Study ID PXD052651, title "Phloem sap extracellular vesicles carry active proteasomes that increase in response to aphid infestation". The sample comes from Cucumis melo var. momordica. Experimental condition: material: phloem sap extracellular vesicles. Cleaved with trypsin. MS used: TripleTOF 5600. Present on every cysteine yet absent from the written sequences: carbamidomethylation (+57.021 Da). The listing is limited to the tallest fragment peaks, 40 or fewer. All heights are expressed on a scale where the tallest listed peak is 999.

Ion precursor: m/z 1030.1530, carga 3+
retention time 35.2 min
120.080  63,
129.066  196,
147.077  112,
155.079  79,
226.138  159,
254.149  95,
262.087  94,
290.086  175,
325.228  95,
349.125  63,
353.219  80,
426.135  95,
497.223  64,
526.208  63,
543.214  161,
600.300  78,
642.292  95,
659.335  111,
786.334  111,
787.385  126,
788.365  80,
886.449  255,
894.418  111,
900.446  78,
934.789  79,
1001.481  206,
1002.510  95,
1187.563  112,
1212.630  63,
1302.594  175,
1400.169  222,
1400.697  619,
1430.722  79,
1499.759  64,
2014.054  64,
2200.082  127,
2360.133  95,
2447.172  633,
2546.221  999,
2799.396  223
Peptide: ECPGVVSCADILAQASKDSVDVQGGPSWR [fairly high]
Monoisotopic mass: 3087.4390 Da
Precursor error: -0.6 ppm
Bonds covered: 13 of 28
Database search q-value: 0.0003
Precursor neutral mass: 3087.437 Da
Stretches of unproven order: E1-C2, P3-V5, A9-D10, I11-S16, S19-V20, G24-R29
Fragment ions:
120.080  63 <?>,
129.066  196 <?>,
147.077  112 <?>,
155.079  79 <?>,
226.138  159 <?>,
254.149  95 <internal PGV>,
262.087  94 <a2>,
290.086  175 <b2>,
325.228  95 <?>,
349.125  63 <?>,
353.219  80 <internal PGVV>,
426.135  95 <?>,
497.223  64 <?>,
526.208  63 <?>,
543.214  161 <b5>,
600.300  78 <?>,
642.292  95 <b6>,
659.335  111 <y6>,
786.334  111 <?>,
787.385  126 <y7>,
788.365  80 <?>,
886.449  255 <y8>,
894.418  111 <?>,
900.446  78 <?>,
934.789  79 <?>,
1001.481  206 <y9>,
1002.510  95 <?>,
1187.563  112 <y11>,
1212.630  63 <?>,
1302.594  175 <y12>,
1400.169  222 <y27 2+>,
1400.697  619 <?>,
1430.722  79 <y13>,
1499.759  64 <?>,
2014.054  64 <y19>,
2200.082  127 <y21>,
2360.133  95 <y22>,
2447.172  633 <y23>,
2546.221  999 <y24>,
2799.396  223 <y27>